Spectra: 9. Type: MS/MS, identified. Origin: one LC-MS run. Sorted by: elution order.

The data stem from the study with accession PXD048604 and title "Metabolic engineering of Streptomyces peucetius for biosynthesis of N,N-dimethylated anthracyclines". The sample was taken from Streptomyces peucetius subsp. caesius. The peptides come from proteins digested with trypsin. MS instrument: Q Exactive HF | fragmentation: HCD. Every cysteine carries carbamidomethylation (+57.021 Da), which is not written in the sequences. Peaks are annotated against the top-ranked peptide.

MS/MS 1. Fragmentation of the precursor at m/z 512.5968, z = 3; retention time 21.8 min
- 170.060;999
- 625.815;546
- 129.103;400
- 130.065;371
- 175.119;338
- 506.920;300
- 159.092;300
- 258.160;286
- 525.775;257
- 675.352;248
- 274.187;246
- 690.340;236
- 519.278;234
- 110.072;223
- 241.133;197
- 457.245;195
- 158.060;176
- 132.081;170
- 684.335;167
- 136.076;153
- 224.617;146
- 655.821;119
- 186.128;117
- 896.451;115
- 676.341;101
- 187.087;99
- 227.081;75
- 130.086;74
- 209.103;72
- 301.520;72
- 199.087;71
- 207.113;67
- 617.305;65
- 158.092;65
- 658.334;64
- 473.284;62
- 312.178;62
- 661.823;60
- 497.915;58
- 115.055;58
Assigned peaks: y10²⁺ at 625.82; y1 at 175.12; prec-NH3³⁺ at 506.92; Imm-W at 159.09; a2 at 258.16; y8²⁺ at 525.78; y11²⁺ at 675.35; y2 at 274.19; Imm-H at 110.07; y7²⁺ at 457.25; y7-NH3 at 896.45; y10-NH3²⁺ at 617.31; y1-NH3 at 158.09
Proposed peptide: WVAEHPERQEVR
Certainty: 0.99
Mods: none
Calculated monoisotopic mass: 1534.7641 Da
Explained intensity: 42%
Measured neutral mass: 1534.769 Da

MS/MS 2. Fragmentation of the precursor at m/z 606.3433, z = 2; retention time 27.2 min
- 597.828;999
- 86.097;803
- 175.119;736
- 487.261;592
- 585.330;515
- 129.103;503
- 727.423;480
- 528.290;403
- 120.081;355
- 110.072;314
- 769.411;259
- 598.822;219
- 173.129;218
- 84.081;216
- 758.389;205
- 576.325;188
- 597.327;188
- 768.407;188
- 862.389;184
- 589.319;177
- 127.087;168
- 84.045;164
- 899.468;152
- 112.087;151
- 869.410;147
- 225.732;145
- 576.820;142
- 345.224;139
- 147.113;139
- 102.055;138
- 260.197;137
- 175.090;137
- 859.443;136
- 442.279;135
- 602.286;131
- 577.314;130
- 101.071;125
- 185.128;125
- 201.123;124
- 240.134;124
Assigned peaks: prec-NH3²⁺ at 597.83; y1 at 175.12; y6 at 727.42; y9²⁺ at 528.29; prec-H2O²⁺ at 597.33; y8 at 899.47; Imm-R-NH3 at 112.09; y3 at 345.22; y4 at 442.28
Proposed peptide: RRGDWVPVAR
Certainty: 0.99
Mods: none
Calculated monoisotopic mass: 1210.6683 Da
Explained intensity: 32%
Measured neutral mass: 1210.672 Da

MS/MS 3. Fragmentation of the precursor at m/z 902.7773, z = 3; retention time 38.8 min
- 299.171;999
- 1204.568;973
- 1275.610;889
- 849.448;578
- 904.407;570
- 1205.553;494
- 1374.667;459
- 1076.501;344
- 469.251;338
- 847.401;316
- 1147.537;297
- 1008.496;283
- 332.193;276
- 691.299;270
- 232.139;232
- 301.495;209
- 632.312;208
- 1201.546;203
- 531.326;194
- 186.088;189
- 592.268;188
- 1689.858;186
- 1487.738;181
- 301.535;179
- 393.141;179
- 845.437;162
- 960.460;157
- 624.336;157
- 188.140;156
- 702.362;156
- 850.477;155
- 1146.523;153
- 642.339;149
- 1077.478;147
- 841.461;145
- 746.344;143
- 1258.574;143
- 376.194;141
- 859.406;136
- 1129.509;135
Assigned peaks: b3 at 299.17; y11 at 1204.57; y12 at 1275.61; y13 at 1374.67; y9 at 1076.50; y4 at 469.25; y7 at 847.40; y10 at 1147.54; y20²⁺ at 1008.50; y3 at 332.19; b7 at 691.30; y5 at 632.31; b13-H2O at 1201.55; GQ internal at 186.09; y16 at 1689.86; y14 at 1487.74; YGGD internal at 393.14; y16²⁺ at 845.44; y6 at 746.34; y12-NH3 at 1258.57; b9 at 859.41
Proposed peptide: LGQYGGDPAGTTTLVAGATQTNYHGQK
Certainty: 0.99
Mods: none
Calculated monoisotopic mass: 2705.3045 Da
Explained intensity: 63%
Measured neutral mass: 2705.310 Da

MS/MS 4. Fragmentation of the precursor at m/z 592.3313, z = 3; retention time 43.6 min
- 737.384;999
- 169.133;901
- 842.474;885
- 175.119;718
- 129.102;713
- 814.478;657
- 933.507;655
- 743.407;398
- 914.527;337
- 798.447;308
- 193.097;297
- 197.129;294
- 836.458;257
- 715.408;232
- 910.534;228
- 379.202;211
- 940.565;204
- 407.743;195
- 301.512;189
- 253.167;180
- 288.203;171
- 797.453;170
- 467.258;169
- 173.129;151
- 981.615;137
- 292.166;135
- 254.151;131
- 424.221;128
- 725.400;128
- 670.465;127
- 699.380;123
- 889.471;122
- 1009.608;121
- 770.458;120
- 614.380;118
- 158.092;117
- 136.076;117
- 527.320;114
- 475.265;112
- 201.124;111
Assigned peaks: y7 at 737.38; b8 at 842.47; y1-H2O at 129.10; a8 at 814.48; y9 at 933.51; b7 at 743.41; y8 at 836.46; a7 at 715.41; y3 at 379.20; y9²⁺ at 467.26; a2 at 173.13; PVG internal at 254.15; b7-H2O at 725.40; y4-NH3 at 475.27; b2 at 201.12
Proposed peptide: LSGLRDTVPVGSTLTMK
Certainty: 0.90
Mods: none
Calculated monoisotopic mass: 1773.9659 Da
Explained intensity: 51%
Measured neutral mass: 1773.972 Da
Probable co-eluting peptide: IRDEVLALVR (2+), giving y1 at 175.12; y6 at 670.47; b7 at 797.45; b8 at 910.53; y8 at 914.53; b9 at 1009.61

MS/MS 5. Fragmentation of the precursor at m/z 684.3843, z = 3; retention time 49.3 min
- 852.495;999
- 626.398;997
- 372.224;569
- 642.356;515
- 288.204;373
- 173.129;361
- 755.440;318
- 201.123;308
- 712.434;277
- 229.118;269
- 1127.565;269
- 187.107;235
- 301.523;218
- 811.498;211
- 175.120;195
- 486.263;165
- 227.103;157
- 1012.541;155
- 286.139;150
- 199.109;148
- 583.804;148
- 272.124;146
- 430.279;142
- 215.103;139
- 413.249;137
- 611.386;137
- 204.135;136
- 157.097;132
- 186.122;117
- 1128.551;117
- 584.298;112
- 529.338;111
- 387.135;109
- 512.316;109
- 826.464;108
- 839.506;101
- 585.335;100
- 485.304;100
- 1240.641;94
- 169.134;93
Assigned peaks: y8 at 852.50; y6 at 626.40; a2 at 173.13; y7 at 755.44; b2 at 201.12; b8 at 712.43; LD internal at 229.12; y10 at 1127.57; b9 at 811.50; y1 at 175.12; PE internal at 227.10; y9 at 1012.54; PE-CO internal at 199.11; y4 at 430.28; y4-NH3 at 413.25; VG internal at 157.10; GK internal at 186.12; y5 at 529.34; CPE internal at 387.14; y5-NH3 at 512.32; b5 at 485.30; y11 at 1240.64
Proposed peptide: SIGKVGAVVLDCPEPVALAR
Certainty: 0.99
Mods: only the fixed ones
Calculated monoisotopic mass: 2050.1245 Da
Explained intensity: 62%
Measured neutral mass: 2050.131 Da

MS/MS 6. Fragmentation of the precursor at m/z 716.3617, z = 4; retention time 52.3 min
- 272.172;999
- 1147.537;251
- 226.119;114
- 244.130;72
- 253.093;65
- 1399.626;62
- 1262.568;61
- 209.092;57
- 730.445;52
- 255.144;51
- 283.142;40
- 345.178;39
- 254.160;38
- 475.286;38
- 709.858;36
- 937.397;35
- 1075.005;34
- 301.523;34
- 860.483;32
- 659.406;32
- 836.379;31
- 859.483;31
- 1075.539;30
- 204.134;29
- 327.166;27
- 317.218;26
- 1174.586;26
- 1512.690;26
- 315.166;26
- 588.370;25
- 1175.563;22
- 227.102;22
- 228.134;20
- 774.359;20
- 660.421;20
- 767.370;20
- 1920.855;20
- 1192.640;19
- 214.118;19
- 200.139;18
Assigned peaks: y2 at 272.17; b2-H2O at 226.12; b2 at 244.13; HD internal at 253.09; y2-NH3 at 255.14; b3 at 345.18; y2-H2O at 254.16; y12²⁺ at 709.86; b3-H2O at 327.17; TVN internal at 315.17; b2-NH3 at 227.10; NI internal at 228.13; y13²⁺ at 767.37; b10 at 1192.64; VN internal at 214.12; NI-CO internal at 200.14
Proposed peptide: DKTVNINFFIHDPITGEQYSRDPR
Certainty: 0.90
Mods: none
Calculated monoisotopic mass: 2861.4097 Da
Explained intensity: 60%
Measured neutral mass: 2861.418 Da

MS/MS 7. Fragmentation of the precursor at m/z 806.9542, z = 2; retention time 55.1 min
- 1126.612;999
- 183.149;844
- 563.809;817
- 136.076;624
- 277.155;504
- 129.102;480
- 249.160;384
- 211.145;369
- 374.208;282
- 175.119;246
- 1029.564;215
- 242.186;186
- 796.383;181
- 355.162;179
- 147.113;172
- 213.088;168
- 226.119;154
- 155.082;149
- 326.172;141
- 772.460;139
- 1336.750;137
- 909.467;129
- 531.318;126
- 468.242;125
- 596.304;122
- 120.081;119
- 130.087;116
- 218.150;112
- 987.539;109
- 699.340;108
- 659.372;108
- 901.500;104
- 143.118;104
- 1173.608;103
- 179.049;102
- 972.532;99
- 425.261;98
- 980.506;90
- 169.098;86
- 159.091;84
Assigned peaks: y11 at 1126.61; PL-CO internal at 183.15; y11²⁺ at 563.81; Imm-Y at 136.08; b2 at 277.16; y1-H2O at 129.10; a2 at 249.16; PL internal at 211.15; b3 at 374.21; y10 at 1029.56; PGAE internal at 355.16; y1 at 147.11; PGA internal at 226.12; PG internal at 155.08; y7 at 772.46; y13 at 1336.75; y5 at 531.32; PGAEL internal at 468.24; PGAELQ internal at 596.30; y1-NH3 at 130.09; y2 at 218.15; y6 at 659.37; y8 at 901.50; y9 at 972.53
Proposed peptide: LYPLPGAELQAEIAK
Certainty: 0.99
Mods: none
Calculated monoisotopic mass: 1611.8872 Da
Explained intensity: 78%
Measured neutral mass: 1611.894 Da

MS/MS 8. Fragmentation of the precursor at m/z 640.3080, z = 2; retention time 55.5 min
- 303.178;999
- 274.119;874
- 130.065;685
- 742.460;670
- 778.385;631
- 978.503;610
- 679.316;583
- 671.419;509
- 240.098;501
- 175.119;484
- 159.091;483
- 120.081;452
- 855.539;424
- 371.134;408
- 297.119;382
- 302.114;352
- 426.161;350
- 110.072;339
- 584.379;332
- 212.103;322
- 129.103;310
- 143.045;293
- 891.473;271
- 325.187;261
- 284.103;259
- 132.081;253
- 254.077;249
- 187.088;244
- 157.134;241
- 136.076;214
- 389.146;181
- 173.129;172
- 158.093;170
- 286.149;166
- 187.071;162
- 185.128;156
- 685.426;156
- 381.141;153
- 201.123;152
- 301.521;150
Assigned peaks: y2 at 303.18; a2 at 274.12; y6 at 778.39; y8 at 978.50; y5 at 679.32; y1 at 175.12; Imm-W at 159.09; Imm-F at 120.08; b3-H2O at 371.13; b2 at 302.11; y7 at 891.47; b2-H2O at 284.10; b3 at 389.15; SL-CO internal at 173.13; y1-NH3 at 158.09; y2-NH3 at 286.15; SL internal at 201.12
Proposed peptide: DWSLVNFDQR
Certainty: 0.99
Mods: none
Calculated monoisotopic mass: 1278.5993 Da
Explained intensity: 50%
Measured neutral mass: 1278.601 Da

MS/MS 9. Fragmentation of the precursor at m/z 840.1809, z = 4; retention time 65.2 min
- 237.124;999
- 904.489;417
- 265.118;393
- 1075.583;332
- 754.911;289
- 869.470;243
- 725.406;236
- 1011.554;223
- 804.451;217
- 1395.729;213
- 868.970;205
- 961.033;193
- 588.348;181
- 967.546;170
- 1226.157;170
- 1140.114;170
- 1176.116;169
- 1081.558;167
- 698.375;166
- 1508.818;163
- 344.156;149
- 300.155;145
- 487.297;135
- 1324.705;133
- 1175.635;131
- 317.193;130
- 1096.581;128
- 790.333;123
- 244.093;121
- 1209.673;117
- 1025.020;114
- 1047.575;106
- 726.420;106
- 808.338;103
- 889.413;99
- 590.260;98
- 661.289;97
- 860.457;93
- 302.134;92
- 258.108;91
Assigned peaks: a2 at 237.12; y17²⁺ at 904.49; b2 at 265.12; y21²⁺ at 1075.58; y14²⁺ at 754.91; y16²⁺ isotope at 869.47; y7 at 725.41; y19²⁺ at 1011.55; y15²⁺ at 804.45; y13 at 1395.73; y16²⁺ at 868.97; y18²⁺ at 961.03; y6 at 588.35; y9 at 967.55; y24²⁺ at 1226.16; y22²⁺ at 1140.11; y13²⁺ at 698.38; y14 at 1508.82; TGGQ internal at 344.16; AEV internal at 300.16; y5 at 487.30; y12 at 1324.71; y23²⁺ at 1175.64; y3 at 317.19; y10 at 1096.58; b8-H2O at 790.33; y11 at 1209.67; b8 at 808.34; b9-H2O at 889.41; b6-H2O at 590.26; b7-H2O at 661.29; y16-NH3²⁺ at 860.46; TAE internal at 302.13; AEG internal at 258.11
Proposed peptide: TYTGGQAEVTAEGATLAEVIADLEKNHTGIAAR
Certainty: 0.99
Mods: none
Calculated monoisotopic mass: 3356.6848 Da
Explained intensity: 90%
Measured neutral mass: 3356.694 Da